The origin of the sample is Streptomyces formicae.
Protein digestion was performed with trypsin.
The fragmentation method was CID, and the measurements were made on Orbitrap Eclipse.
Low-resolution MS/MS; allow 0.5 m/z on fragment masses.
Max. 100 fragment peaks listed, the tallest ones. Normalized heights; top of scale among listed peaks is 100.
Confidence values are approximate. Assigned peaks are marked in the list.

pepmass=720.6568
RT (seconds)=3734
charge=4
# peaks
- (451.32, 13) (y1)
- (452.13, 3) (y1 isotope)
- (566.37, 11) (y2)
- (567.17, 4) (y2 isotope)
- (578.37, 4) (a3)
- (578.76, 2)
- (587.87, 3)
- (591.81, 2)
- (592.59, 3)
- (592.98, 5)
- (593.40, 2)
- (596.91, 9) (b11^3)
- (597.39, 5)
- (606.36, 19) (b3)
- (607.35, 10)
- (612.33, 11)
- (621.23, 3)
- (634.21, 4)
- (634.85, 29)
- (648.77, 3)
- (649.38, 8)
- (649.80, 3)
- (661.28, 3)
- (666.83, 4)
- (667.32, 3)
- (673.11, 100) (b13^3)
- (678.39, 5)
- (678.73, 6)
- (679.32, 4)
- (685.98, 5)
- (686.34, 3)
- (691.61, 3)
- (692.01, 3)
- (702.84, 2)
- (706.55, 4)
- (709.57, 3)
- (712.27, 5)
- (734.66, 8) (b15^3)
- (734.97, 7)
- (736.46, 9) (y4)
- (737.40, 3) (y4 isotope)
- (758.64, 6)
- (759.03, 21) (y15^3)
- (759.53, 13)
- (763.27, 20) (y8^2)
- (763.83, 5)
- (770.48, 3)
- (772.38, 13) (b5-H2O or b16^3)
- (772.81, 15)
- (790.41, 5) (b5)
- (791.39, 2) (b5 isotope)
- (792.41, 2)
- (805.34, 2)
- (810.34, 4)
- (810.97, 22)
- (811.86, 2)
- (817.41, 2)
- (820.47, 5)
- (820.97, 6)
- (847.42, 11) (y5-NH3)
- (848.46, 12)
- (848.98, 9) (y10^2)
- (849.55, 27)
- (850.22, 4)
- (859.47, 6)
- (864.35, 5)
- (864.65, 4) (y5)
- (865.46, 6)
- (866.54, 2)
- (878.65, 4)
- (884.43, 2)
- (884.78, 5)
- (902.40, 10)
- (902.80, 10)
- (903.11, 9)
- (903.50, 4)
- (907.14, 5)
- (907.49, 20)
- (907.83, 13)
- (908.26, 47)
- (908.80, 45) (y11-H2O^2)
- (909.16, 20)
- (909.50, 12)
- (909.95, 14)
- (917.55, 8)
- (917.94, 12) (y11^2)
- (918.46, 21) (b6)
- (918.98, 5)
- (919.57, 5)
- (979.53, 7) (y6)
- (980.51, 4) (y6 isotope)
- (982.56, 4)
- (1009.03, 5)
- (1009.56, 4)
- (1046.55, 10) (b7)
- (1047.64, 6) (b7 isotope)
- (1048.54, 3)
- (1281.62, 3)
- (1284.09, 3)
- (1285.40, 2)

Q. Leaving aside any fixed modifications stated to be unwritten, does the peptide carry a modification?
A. Yes, list a TMTpro tag on the N-terminus, a TMTpro tag on K11 and a TMTpro tag on K18.

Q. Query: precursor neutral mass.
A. 2878.598 Da, i.e. (m/z − 1.00728) × 4.

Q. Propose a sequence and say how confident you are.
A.
#1 [TMTpro]-VSDLAQQHGDK[TMTpro]IDQGLDK[TMTpro] | 0.99

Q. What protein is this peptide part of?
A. Antitoxin (KY5_5916c, A0A291QHH2), residues 18 to 35.

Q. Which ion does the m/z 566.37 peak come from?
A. m/z 566.37 is due to y2, that is, the last 2 residues (DK), charge 1+.